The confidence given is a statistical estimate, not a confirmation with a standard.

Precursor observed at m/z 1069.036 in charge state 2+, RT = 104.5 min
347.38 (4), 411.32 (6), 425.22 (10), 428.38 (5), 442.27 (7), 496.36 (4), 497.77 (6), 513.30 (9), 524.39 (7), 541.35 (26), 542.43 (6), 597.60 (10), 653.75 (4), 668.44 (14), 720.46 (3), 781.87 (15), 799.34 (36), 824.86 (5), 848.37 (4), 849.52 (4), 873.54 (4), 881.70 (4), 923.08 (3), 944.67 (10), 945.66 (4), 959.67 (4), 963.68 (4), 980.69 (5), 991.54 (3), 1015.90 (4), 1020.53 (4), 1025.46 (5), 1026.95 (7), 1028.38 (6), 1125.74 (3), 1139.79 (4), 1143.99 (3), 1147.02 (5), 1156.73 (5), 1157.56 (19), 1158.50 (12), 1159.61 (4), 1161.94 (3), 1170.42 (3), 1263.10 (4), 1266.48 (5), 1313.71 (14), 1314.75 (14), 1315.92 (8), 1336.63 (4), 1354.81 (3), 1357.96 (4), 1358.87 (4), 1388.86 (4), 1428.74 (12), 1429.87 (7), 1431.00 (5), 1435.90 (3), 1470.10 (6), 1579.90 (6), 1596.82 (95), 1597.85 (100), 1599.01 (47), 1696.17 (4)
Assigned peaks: y15 (1596.82), y15(2+) (799.34), b5 (541.35), y10 (1157.56), y6 (668.44), y12 (1313.71), y10 isotope (1158.50), y13 (1428.74), y8 (944.67), y3 or b4-17 (425.22), a5 (513.30), b4 (442.27), y13 isotope (1429.87), b5-17 (524.39), b5 isotope (542.43), b16-18 (1579.90), b10 (980.69), y8 isotope (945.66)
Candidate sequences:
1) VIDNVPADGVVNYLAGDMFK 0.99
Calculated mass: 2136.0561 Da | Explained intensity: 45% | Bonds covered: 7 of 19 | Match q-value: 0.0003 | Precursor neutral mass: 2136.057 Da

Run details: The study's record names Triticum aestivum and [Pennisetum] glaucum subsp. monodii. Sample details: extract: total protein, SDS-PAGE pre-fractionated, in-gel tryptic digest. The protease used was trypsin. Mass spectrometer: LTQ Orbitrap Elite. Fragmentation method: CID. Fragment masses are of low resolution, good to about 0.5 m/z.